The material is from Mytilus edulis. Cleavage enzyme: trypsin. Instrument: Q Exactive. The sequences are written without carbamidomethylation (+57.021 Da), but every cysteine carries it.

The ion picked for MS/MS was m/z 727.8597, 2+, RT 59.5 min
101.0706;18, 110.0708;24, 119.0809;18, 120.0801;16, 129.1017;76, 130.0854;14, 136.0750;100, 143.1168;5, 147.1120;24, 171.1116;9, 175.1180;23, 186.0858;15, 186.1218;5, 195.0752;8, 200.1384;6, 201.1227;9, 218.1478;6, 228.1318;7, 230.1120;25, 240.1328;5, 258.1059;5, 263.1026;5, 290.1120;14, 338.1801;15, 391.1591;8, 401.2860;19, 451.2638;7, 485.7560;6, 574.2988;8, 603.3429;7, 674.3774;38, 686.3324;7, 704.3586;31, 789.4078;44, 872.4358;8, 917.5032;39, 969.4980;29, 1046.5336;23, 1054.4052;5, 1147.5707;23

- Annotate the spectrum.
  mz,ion
175.1180,y1 +R
401.2860,y3 +LI
603.3429,y5 +SD
674.3774,y6 +A
789.4078,y7 +D
917.5032,y8 +K
1046.5336,y9 +E
574.2988,y10²⁺ +T
290.1120,b3-H2O
391.1591,b4-H2O
136.0750,imm(Y)

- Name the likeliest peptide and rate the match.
  GSYTEKDASDLIR
Reliability: 99%

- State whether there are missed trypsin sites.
  Missed sites: 1, after K6.

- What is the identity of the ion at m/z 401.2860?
  At m/z 401.2860: y3, corresponding to the last 3 residues (LIR), charge 1+.

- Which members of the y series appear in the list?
  y1, y3, y5, y6, y7, y8, y9 and y10.